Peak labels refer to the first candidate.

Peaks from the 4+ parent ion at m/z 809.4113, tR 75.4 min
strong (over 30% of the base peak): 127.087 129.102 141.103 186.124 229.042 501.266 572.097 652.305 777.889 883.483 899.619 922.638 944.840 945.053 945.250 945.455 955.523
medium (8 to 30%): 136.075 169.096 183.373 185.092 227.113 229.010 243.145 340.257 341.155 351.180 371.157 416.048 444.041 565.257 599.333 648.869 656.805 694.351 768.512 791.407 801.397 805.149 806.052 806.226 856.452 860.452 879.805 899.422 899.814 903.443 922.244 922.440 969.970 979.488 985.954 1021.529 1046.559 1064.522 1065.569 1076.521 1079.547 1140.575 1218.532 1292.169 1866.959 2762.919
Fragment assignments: 136.075 immonium Y | 141.103 b2-H2O^2 | 186.124 b1 | 227.113 y2 | 341.155 y3 | 351.180 VNH internal | 599.333 b11^2 | 648.869 b12^2 | 652.305 y6 | 805.149 parent-NH3^4 | 856.452 b8 | 955.523 b9 | 969.970 y17^2 | 979.488 y27^3 | 1076.521 y19^2 | 1140.575 y20^2 | 1218.532 y11 | 1292.169 b23^2
Best match: [Carbamidomethyl]-KLGVTANDVKNVIIWGNHSSTQYPDVNHA [0.25]; else K[Carbamidomethyl]LGVTANDVKNVIIWGNHSSTQYPDVNHA [0.10]; else KLGVTAND[Carbamidomethyl]VKNVIIWGNHSSTQYPDVNHA [0.05]

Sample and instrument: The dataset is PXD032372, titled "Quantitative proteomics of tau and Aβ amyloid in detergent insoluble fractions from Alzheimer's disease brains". The sample is from Homo sapiens. The sample: material: frontal cortex; clinical group: Alzheimer's disease. Digestion was done with Lys-N. Fragmentation was carried out by HCD, with Orbitrap Eclipse as the instrument.